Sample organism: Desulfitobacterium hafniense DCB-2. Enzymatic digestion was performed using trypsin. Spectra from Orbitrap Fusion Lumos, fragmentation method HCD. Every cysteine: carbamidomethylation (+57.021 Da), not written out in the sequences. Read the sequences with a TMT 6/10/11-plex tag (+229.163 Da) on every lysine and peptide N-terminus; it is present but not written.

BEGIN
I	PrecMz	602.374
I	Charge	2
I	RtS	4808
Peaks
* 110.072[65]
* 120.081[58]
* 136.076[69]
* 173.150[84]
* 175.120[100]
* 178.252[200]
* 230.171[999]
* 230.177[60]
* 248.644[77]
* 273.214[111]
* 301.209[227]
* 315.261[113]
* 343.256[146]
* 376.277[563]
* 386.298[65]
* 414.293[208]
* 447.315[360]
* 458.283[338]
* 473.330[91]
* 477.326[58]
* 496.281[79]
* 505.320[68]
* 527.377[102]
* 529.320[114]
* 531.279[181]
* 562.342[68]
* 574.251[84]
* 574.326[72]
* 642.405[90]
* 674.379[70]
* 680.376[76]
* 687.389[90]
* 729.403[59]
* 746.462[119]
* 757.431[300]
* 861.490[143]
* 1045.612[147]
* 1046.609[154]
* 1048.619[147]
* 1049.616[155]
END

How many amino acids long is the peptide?
Residue count: 7.

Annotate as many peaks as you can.
tag ion (230.171) | a1 (315.261) | b1 (343.256) | y1 (376.277) | y2 (447.315) | b2 (458.283) | b3 (529.320) | y3 (562.342) | b4 (642.405) | y5 (746.462) | b5 (757.431) | y6 (861.490)

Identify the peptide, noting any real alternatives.
1) IDALDAK	very high